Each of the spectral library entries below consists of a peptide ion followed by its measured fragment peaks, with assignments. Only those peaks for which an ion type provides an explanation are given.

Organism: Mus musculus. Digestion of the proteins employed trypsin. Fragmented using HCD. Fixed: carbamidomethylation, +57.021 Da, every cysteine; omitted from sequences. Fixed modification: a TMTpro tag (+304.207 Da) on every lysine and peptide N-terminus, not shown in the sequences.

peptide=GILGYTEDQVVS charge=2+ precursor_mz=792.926
136.0761   415 = imm(Y)
171.1497   70 = internal VV-CO
199.1447   43 = internal VV
203.1033   80 = internal TE-CO
205.1190   51 = y2
213.0877   55 = internal TE-H2O
231.0983   206 = internal TE
244.0936   177 = internal DQ
346.1256   237 = internal TED
355.1260   82 = internal EDQ-H2O
362.2371   80 = b1
373.1366   72 = internal EDQ
447.3269   63 = a2
474.1846   103 = internal TEDQ
475.3215   330 = b2
588.4050   539 = b3
645.4261   689 = b4
780.4971   160 = a5
808.4888   999 = b5
891.5297   127 = b6-H2O
909.5388   394 = b6
1020.5727   38 = b7-H2O
1038.5828   187 = b7
1153.6099   264 = b8
1281.6710   214 = b9
1380.7405   39 = b10
Probability: 0.99

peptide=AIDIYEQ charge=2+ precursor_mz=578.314
136.0755   694 = imm(Y)
147.0762   531 = y1
258.1083   327 = y2-H2O
276.1188   62 = y2
293.1130   86 = internal YE
305.2139   81 = tag ion
376.2510   143 = b1
489.3354   107 = b2
569.3105   165 = parent-H2O²⁺
604.3620   942 = b3
689.4504   83 = a4
717.4457   999 = b4
852.5148   93 = a5
880.5092   450 = b5
1009.5513   288 = b6
Probability: 0.99